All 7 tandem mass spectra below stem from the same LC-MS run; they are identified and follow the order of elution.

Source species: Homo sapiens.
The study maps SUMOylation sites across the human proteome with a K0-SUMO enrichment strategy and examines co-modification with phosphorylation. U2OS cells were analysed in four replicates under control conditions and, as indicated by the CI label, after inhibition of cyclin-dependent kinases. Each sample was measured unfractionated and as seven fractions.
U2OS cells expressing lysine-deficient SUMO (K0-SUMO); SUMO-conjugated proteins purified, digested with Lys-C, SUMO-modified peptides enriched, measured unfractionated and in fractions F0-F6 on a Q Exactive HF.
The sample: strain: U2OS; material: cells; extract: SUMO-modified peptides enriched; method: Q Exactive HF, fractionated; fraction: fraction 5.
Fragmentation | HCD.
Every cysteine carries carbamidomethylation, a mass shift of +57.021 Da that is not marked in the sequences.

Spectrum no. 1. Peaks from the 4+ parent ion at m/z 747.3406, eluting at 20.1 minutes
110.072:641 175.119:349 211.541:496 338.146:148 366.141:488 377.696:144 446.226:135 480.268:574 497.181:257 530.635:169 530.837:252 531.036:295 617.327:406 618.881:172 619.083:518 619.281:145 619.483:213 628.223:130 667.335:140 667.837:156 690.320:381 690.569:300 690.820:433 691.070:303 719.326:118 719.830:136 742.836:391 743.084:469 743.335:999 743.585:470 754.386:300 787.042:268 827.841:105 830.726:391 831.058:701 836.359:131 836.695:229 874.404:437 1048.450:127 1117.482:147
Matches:
1. (+42.01)-ADHMMAMNHGRFPDGTNGLHHHPAHR [90%]
Calculated monoisotopic mass: 2985.3194 Da
Backbone bonds with an ion: 10 of 25
Order not fixed by the main ion series: A1-D2, A6-D14, G15-L19, P23-H25
Peaks accounted for:
110.072 641 imm H
175.119 349 y1
211.541 496 ?
338.146 148 a3
366.141 488 b3
377.696 144 y6^2
446.226 135 y7^2
480.268 574 y4
497.181 257 b4
530.635 169 ?
530.837 252 ?
531.036 295 ?
617.327 406 y5
618.881 172 ?
619.083 518 ?
619.281 145 ?
619.483 213 ?
628.223 130 b5
667.335 140 y12^2
667.837 156 y12^2 M+1
690.320 381 y24^4
690.569 300 y24^4 M+1
690.820 433 y24^4 M+2
691.070 303 y24^4 M+3
719.326 118 ?
719.830 136 ?
742.836 391 precursor-18^4
743.084 469 precursor-17^4
743.335 999 precursor-17^4 M+1
743.585 470 precursor-17^4 M+2
754.386 300 y6
787.042 268 y21^3
827.841 105 ?
830.726 391 y22^3
831.058 701 y22^3 M+1
836.359 131 b22^3
836.695 229 b22^3 M+1
874.404 437 y23^3
1048.450 127 b19^2
1117.482 147 ?

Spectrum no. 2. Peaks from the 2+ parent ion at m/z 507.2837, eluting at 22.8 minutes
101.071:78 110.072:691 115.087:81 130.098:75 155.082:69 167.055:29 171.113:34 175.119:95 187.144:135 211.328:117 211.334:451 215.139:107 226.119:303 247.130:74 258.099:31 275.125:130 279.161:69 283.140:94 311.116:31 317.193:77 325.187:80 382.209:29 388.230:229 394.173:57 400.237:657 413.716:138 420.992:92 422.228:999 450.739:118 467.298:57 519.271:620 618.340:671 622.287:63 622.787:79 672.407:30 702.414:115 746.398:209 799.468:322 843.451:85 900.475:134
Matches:
1. LGPQVMAAAR [99%]
Calculated monoisotopic mass: 1012.5488 Da
Backbone bonds with an ion: 8 of 9
Order not fixed by the main ion series: none
Peaks accounted for:
101.071 78 imm Q
110.072 691 ?
115.087 81 ?
130.098 75 ?
155.082 69 internal GP
167.055 29 ?
171.113 34 b2
175.119 95 y1
187.144 135 ?
211.328 117 ?
211.334 451 ?
215.139 107 ?
226.119 303 internal PQ
247.130 74 ?
258.099 31 ?
275.125 130 ?
279.161 69 ?
283.140 94 internal GPQ
311.116 31 ?
317.193 77 y3
325.187 80 internal PQV
382.209 29 internal GPQV
388.230 229 y4
394.173 57 ?
400.237 657 ?
413.716 138 y8-17^2
420.992 92 ?
422.228 999 y8^2
450.739 118 y9^2
467.298 57 ?
519.271 620 y5
618.340 671 y6
622.287 63 ?
622.787 79 ?
672.407 30 ?
702.414 115 ?
746.398 209 y7
799.468 322 ?
843.451 85 y8
900.475 134 y9

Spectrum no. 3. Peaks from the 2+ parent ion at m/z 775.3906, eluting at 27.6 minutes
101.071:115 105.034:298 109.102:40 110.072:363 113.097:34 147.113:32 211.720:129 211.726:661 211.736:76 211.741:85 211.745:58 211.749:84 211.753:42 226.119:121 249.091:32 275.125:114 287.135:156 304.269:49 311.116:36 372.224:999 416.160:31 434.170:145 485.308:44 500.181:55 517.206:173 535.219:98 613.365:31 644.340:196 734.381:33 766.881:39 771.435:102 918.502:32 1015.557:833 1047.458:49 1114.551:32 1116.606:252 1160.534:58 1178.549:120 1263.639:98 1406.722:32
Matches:
1. TGQM(+15.99)TPFGTQIPQK [99%]
Calculated monoisotopic mass: 1548.7606 Da
Backbone bonds with an ion: 9 of 13
Order not fixed by the main ion series: T1-Q3, G8-T9, P12-Q13
Peaks accounted for:
101.071 115 imm Q
105.034 298 ?
109.102 40 ?
110.072 363 ?
113.097 34 ?
147.113 32 y1
211.720 129 ?
211.726 661 ?
211.736 76 ?
211.741 85 ?
211.745 58 ?
211.749 84 ?
211.753 42 ?
226.119 121 internal PQ
249.091 32 internal M(+15.99)T
275.125 114 ?
287.135 156 b3
304.269 49 ?
311.116 36 ?
372.224 999 y3
416.160 31 b4-18
434.170 145 b4
485.308 44 y4
500.181 55 ?
517.206 173 b5-18
535.219 98 b5
613.365 31 y5
644.340 196 internal PFGTQI
734.381 33 ?
766.881 39 precursor-17^2
771.435 102 y7
918.502 32 y8
1015.557 833 y9
1047.458 49 b10-18
1114.551 32 b11-64
1116.606 252 y10
1160.534 58 b11-18
1178.549 120 b11
1263.639 98 y11
1406.722 32 ?

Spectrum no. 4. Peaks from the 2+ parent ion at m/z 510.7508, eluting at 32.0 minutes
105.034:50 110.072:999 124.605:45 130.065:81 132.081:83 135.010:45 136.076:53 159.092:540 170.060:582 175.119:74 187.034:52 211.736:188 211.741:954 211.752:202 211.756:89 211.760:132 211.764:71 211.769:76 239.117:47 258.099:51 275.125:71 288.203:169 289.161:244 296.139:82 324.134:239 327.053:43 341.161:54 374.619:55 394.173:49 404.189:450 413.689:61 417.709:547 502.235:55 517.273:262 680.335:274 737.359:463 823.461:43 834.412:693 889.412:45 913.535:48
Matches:
1. WPGYLN(+0.98)GGR [99%]
Calculated monoisotopic mass: 1019.4825 Da
Backbone bonds with an ion: 7 of 8
Order not fixed by the main ion series: none
Peaks accounted for:
105.034 50 ?
110.072 999 ?
124.605 45 ?
130.065 81 ?
132.081 83 ?
135.010 45 ?
136.076 53 imm Y
159.092 540 imm W
170.060 582 ?
175.119 74 y1
187.034 52 ?
211.736 188 ?
211.741 954 ?
211.752 202 ?
211.756 89 ?
211.760 132 ?
211.764 71 ?
211.769 76 ?
239.117 47 ?
258.099 51 ?
275.125 71 ?
288.203 169 ?
289.161 244 y3
296.139 82 ?
324.134 239 ?
327.053 43 ?
341.161 54 b3
374.619 55 ?
394.173 49 ?
404.189 450 y4
413.689 61 ?
417.709 547 y8^2
502.235 55 precursor-17^2
517.273 262 y5
680.335 274 y6
737.359 463 y7
823.461 43 ?
834.412 693 y8
889.412 45 ?
913.535 48 ?

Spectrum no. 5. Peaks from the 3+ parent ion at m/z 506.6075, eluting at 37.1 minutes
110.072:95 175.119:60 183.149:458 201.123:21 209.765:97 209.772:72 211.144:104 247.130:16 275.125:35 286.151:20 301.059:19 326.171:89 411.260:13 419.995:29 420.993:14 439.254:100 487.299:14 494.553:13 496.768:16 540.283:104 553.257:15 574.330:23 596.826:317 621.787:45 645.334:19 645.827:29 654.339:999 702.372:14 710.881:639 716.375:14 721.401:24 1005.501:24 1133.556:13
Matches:
1. PLDLSDRFSAIQR [99%]
Calculated monoisotopic mass: 1516.7998 Da
Backbone bonds with an ion: 9 of 12
Order not fixed by the main ion series: D6-R7, A10-Q12
Peaks accounted for:
110.072 95 ?
175.119 60 y1
183.149 458 a2
201.123 21 internal LS
209.765 97 ?
209.772 72 ?
211.144 104 b2
247.130 16 ?
275.125 35 ?
286.151 20 y2-17
301.059 19 ?
326.171 89 b3
411.260 13 a4
419.995 29 ?
420.993 14 ?
439.254 100 b4
487.299 14 y4
494.553 13 ?
496.768 16 y8^2
540.283 104 y9^2
553.257 15 ?
574.330 23 y5
596.826 317 y10^2
621.787 45 ?
645.334 19 y11-18^2
645.827 29 y11-17^2
654.339 999 y11^2
702.372 14 y12-17^2
710.881 639 y12^2
716.375 14 ?
721.401 24 y6
1005.501 24 ?
1133.556 13 ?

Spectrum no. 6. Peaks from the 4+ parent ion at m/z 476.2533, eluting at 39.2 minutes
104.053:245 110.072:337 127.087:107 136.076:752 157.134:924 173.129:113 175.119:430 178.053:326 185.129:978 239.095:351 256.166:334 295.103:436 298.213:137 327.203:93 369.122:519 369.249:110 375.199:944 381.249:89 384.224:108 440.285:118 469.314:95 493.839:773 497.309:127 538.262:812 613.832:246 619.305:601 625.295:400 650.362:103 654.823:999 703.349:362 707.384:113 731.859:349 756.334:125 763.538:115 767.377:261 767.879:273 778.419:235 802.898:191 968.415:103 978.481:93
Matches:
1. LALAAGPALRPDMSYAER [99%]
Calculated monoisotopic mass: 1900.9829 Da
Backbone bonds with an ion: 13 of 17
Order not fixed by the main ion series: L1-A2, L9-R10, P11-D12, A16-E17
Peaks accounted for:
104.053 245 imm M
110.072 337 ?
127.087 107 ?
136.076 752 imm Y
157.134 924 a2
173.129 113 ?
175.119 430 y1
178.053 326 ?
185.129 978 b2
239.095 351 ?
256.166 334 internal ALA
295.103 436 ?
298.213 137 b3
327.203 93 internal ALAA
369.122 519 ?
369.249 110 b4
375.199 944 y3
381.249 89 ?
384.224 108 ?
440.285 118 b5
469.314 95 a6
493.839 773 ?
497.309 127 b6
538.262 812 y4
613.832 246 ?
619.305 601 y10^2
625.295 400 y5
650.362 103 internal PALRPD
654.823 999 y11^2
703.349 362 y12^2
707.384 113 ?
731.859 349 y13^2
756.334 125 y6
763.538 115 ?
767.377 261 y14^2
767.879 273 y14^2 M+1
778.419 235 ?
802.898 191 y15^2
968.415 103 y8
978.481 93 ?

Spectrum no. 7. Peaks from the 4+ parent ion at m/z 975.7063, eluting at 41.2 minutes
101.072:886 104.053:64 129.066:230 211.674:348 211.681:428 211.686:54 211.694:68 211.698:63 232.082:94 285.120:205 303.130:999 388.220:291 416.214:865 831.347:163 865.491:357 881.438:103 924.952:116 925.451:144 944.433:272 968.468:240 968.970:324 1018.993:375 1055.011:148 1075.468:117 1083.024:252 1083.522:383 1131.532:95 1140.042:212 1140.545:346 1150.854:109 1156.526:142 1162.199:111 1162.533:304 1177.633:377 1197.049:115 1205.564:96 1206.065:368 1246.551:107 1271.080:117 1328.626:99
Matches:
1. SSQIPENSTSSQLMMNGATSSFENGHPSQPGPPQLTR [90%]
Calculated monoisotopic mass: 3898.7850 Da
Backbone bonds with an ion: 14 of 36
Order not fixed by the main ion series: S1-Q3, P5-T9, S10-Q12, G17-A18, F22-H26, P27-Q29, P30-R37
Peaks accounted for:
101.072 886 imm Q
104.053 64 imm M
129.066 230 internal GA
211.674 348 ?
211.681 428 ?
211.686 54 ?
211.694 68 ?
211.698 63 ?
232.082 94 ?
285.120 205 b3-18
303.130 999 b3
388.220 291 a4
416.214 865 b4
831.347 163 ?
865.491 357 y8
881.438 103 y16^2
924.952 116 y17^2
925.451 144 y17^2 M+1
944.433 272 b9
968.468 240 y18^2
968.970 324 y18^2 M+1
1018.993 375 y19^2
1055.011 148 ?
1075.468 117 ?
1083.024 252 y21^2
1083.522 383 y21^2 M+1
1131.532 95 y22-17^2
1140.042 212 y22^2
1140.545 346 y22^2 M+1
1150.854 109 ?
1156.526 142 ?
1162.199 111 y33^3
1162.533 304 y33^3 M+1
1177.633 377 y11
1197.049 115 y23-17^2
1205.564 96 y23^2
1206.065 368 ?
1246.551 107 b12
1271.080 117 y24^2
1328.626 99 ?